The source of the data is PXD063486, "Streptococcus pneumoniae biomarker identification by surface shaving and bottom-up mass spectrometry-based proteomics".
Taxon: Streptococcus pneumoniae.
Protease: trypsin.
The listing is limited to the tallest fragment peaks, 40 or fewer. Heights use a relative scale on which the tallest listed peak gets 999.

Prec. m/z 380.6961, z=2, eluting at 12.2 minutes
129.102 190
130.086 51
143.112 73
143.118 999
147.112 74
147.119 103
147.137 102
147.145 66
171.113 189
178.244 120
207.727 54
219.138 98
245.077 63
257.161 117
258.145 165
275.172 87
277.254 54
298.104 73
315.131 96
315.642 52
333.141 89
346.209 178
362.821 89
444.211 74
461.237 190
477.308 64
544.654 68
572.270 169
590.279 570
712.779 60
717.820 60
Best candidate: AVEDAQK
ID confidence: 98%
Competing matches: none found
Modified residues: none
Chemical formula: C31H53N9O13
Explained intensity: 72%
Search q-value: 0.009
Observed mass: 759.378 Da
Order taken from the database: A1-V2
Fragment assignments: y1-H2O 129.102; y1-NH3 130.086; a2 143.118; y1 147.112; b2 171.113; int ED 245.077; y2-H2O 257.161; y2-NH3 258.145; y2 275.172; int DAQ 315.131; y3 346.209; y4-NH3 444.211; y4 461.237; y5-H2O 572.270; y5 590.279